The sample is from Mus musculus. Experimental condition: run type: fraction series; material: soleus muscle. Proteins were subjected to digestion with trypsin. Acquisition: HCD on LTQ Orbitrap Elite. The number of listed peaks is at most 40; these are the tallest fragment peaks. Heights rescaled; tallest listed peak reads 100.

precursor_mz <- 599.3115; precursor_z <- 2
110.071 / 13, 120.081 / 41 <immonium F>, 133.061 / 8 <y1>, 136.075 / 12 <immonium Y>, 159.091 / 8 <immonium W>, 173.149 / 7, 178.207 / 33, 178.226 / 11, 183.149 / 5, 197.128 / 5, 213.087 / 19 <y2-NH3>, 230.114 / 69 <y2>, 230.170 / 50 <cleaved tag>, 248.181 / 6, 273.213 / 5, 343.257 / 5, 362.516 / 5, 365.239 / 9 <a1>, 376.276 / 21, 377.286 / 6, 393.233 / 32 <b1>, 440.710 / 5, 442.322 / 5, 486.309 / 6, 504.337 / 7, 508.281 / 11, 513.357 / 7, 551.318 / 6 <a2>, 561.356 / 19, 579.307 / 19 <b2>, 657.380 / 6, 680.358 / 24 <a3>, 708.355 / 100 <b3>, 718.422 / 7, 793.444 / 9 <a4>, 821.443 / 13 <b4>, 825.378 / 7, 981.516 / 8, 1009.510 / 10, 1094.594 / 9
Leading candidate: [TMT6plex]-YWEIFPN (secure)
Elemental formula: C57[13C]4H81N10[15N]O14
Calculated monoisotopic mass: 1196.6069 Da
Precursor mass error: +1.3 ppm
Species: Mus musculus
Measured neutral mass: 1196.608 Da
Termini: one end was not made by the enzyme
Order not fixed by the main ion series: none